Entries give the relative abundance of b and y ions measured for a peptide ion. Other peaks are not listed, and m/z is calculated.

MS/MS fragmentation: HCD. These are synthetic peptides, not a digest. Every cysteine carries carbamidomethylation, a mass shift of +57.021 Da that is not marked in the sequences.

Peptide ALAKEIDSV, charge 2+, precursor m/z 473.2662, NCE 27
118.086	30	y1
185.128	43	b2
205.118	39	y2
256.166	3	b3
320.145	4	y3
371.211	4	b7^2
384.261	4	b4
414.727	4	b8^2
437.748	3	y8^2
513.303	8	b5
562.272	2	y5
626.387	14	b6
690.367	14	y6
741.414	45	b7
761.404	100	y7
828.446	35	b8
874.488	4	y8

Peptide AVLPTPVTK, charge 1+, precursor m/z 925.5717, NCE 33
147.113	1	y1
171.113	17	b2
248.160	25	y2
284.197	10	b3
347.229	3	y3
381.250	2	b4
444.282	100	y4
482.297	3	b5
545.329	6	y5
579.350	1	b6
642.382	63	y6
678.419	2	b7
755.466	14	y7
779.466	1	b8

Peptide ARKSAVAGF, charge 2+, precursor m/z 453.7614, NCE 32
166.086	100	y1
223.108	78	y2
228.146	5	b2
294.145	10	y3
307.193	6	b6^2
342.711	7	b7^2
371.222	6	b8^2
514.310	27	b5
613.378	55	b6
684.415	53	b7
741.437	38	b8

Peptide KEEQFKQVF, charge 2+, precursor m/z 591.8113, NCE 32
166.086	64	y1
258.145	13	b2
265.155	57	y2
387.187	12	b3
393.213	12	y3
395.708	9	b6^2
459.738	66	b7^2
509.272	56	b8^2
515.246	18	b4
521.308	26	y4
662.314	55	b5
668.377	12	y5
790.409	100	b6
796.435	6	y6
918.468	43	b7
925.478	16	y7
1017.536	7	b8
1054.520	16	y8

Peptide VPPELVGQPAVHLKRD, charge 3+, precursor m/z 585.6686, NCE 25
134.045	1	y1
197.128	24	b2
290.146	1	y2
294.181	1	b3
334.696	2	y5^2
384.230	1	y6^2
418.241	1	y3
423.224	1	b4
468.275	4	y8^2
531.325	1	y4
536.308	2	b5
560.815	6	y10^2
610.349	6	y11^2
612.840	1	b12^2
635.376	1	b6
666.891	6	y12^2
668.384	3	y5
669.382	1	b13^2
692.398	1	b7
731.412	4	y13^2
767.452	1	y6
779.939	100	y14^2
820.456	1	b8
828.465	4	y15^2
838.489	1	y7
935.542	4	y8
988.546	1	b10
1063.601	1	y9
1120.622	2	y10
1219.691	1	y11

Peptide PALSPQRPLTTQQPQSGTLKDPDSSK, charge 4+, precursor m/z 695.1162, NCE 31
147.113	10	y1
169.097	100	b2
234.145	9	y2
282.181	31	b3
321.177	28	y3
369.213	28	b4
375.716	4	b7^2
388.693	1	y7^2
436.204	2	y4
445.235	3	y8^2
480.785	4	b9^2
495.759	3	y9^2
524.269	3	y10^2
531.309	6	b10^2
533.257	87	y5
567.786	7	y11^2
581.833	5	b11^2
645.862	13	b12^2
648.284	13	y6
680.341	62	y13^2
709.891	24	b13^2
728.713	1	y20^3
744.370	4	y14^2
749.069	10	b21^3
750.426	4	b7
771.400	2	y21^3
776.378	13	y7
803.750	39	y22^3
822.447	3	b15^2
832.761	36	y23^3
870.456	47	y24^3
889.463	9	y8
894.135	26	y25^3
894.474	32	b17^2
909.447	3	y17^2
960.562	2	b9
990.510	5	y9
1014.516	4	y19^2
1047.532	13	y10
1061.610	2	b10
1134.564	19	y11
1290.716	3	b12
1359.675	22	y13
1418.775	3	b13

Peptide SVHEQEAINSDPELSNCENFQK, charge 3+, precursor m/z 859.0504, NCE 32
147.113	15	y1
275.171	11	y2
324.167	21	b3
355.659	1	b6^2
391.177	11	b7^2
422.240	18	y3
447.719	3	b8^2
453.209	22	b4
504.741	3	b9^2
536.283	23	y4
548.257	5	b10^2
570.261	2	y9^2
581.268	24	b5
605.770	3	b11^2
654.297	3	b12^2
665.325	16	y5
683.309	44	y11^2
710.310	48	b6
718.818	2	b13^2
781.348	100	b7
825.356	23	y6
894.432	58	b8
939.399	29	y7
1008.474	17	b9
1026.431	76	y8
1095.506	8	b10
1139.515	33	y9
1210.533	47	b11
1268.558	13	y10
1365.610	33	y11
1436.629	6	b13
1480.637	2	y12
1567.669	2	y13

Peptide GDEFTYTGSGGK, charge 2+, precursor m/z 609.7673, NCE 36
147.113	10	y1
173.056	86	b2
204.134	16	y2
261.156	40	y3
302.098	40	b3
348.188	32	y4
405.209	71	y5
449.167	2	b4
506.257	100	y6
550.214	2	b5
669.320	86	y7
770.368	96	y8
917.436	34	y9
1046.479	5	y10